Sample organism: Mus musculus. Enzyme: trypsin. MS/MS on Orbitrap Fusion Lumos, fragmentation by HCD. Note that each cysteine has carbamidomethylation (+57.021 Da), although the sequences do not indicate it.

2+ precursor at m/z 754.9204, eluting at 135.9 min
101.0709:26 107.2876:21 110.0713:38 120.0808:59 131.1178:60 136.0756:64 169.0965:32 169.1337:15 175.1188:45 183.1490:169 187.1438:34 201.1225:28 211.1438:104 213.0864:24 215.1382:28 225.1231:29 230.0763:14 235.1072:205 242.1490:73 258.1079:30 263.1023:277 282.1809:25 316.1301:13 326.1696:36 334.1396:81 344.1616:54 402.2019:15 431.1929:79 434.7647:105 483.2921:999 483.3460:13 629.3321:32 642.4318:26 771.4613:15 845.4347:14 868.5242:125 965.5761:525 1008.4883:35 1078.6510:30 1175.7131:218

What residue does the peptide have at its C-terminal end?
That is arginine (R).

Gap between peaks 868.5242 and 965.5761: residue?
The residue matching the gap of 97.0519 is proline (P), residue mass 97.0528.

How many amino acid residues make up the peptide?
Its length is 14 residues.

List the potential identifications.
DFAPLPPEVLAALR [90%]

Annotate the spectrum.
Imm-F at 120.08, AP internal at 169.10, y1 at 175.12, PL-CO internal at 183.15, PL internal at 211.14, a2 at 235.11, b2 at 263.10, APL internal at 282.18, b3-H2O at 316.13, PEV internal at 326.17, b3 at 334.14, b4 at 431.19, y8++ at 434.76, y9++ at 483.29, y6 at 642.43, y8 at 868.52, y9 at 965.58, y10 at 1078.65, y11 at 1175.71

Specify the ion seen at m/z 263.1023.
That peak, m/z 263.1023, is b2: the first 2 residues (DF), charge 1+.

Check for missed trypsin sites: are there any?
No missed sites.